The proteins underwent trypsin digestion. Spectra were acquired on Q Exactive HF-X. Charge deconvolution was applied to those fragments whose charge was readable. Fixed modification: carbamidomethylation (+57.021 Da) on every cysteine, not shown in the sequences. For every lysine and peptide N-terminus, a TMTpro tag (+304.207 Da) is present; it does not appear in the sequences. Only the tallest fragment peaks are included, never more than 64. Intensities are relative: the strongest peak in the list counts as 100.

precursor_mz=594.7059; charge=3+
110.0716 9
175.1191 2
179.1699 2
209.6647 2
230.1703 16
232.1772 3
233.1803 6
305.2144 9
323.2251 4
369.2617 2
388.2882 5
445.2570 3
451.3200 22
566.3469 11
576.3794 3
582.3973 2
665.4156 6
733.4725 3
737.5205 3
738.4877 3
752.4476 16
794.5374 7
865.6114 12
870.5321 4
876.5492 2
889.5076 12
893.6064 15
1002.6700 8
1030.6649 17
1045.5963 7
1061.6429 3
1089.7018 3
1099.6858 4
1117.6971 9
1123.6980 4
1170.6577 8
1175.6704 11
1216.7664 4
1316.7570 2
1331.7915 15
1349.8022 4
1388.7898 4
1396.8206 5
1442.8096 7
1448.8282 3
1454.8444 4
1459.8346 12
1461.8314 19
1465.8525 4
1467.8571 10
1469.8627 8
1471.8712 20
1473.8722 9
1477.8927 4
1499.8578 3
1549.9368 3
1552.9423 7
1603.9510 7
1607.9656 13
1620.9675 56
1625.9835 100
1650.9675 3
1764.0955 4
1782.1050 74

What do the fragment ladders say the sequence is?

Precursor m/z 594.7059, charge 3+, neutral mass 1781.096 Da.

In the y series, reading runs from the C-terminus and begins at water plus a proton (19.018):
y1 451.3200: +432.3022 = K(+304.21)
y2 566.3469: +115.0269 = D
y3 665.4156: +99.0687 = V
y4 752.4476: +87.0320 = S
y5 889.5076: +137.0600 = H
y(n) 1045.5963: +156.0887 = a gap that fits R, or G + V (order open)
Subtracting the last y ion from MH+: 736.51 = K(+304.21) with the terminal +304.21

b series from the N-terminal end, starting value H+ (1.007):
b1 737.5205: +736.5132 = K(+304.21) with the terminal +304.21
b2 794.5374: +57.0169 = G
b3 893.6064: +99.0690 = V
b4 1030.6649: +137.0585 = H
b5 1117.6971: +87.0322 = S
b6 1216.7664: +99.0693 = V
b7 1331.7915: +115.0251 = D
Between the last b ion and the whole peptide (MH+ - H2O): 432.30 = K(+304.21)

The peptide matched here is KGVHSVDK; its mass is calculated as 1781.098 Da.

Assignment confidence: confident
Assignments:
| m/z | ion |
|---|---|
| 451.3200 | y(1) |
| 566.3469 | y(2) |
| 665.4156 | y(3) |
| 752.4476 | y(4) |
| 889.5076 | y(5) |
| 445.2570 | y(5)^2 |
| 1045.5963 | y(7) |
| 737.5205 | b(1) |
| 369.2617 | b(1)^2 |
| 794.5374 | b(2) |
| 893.6064 | b(3) |
| 1030.6649 | b(4) |
| 1117.6971 | b(5) |
| 1216.7664 | b(6) |
| 1331.7915 | b(7) |
| 1099.6858 | b(5)-H2O |
| 865.6114 | a(3) |
| 1002.6700 | a(4) |
| 1089.7018 | a(5) |
| 1782.1050 | parent |
| 110.0716 | immonium H |
| 305.2144 | intact tag |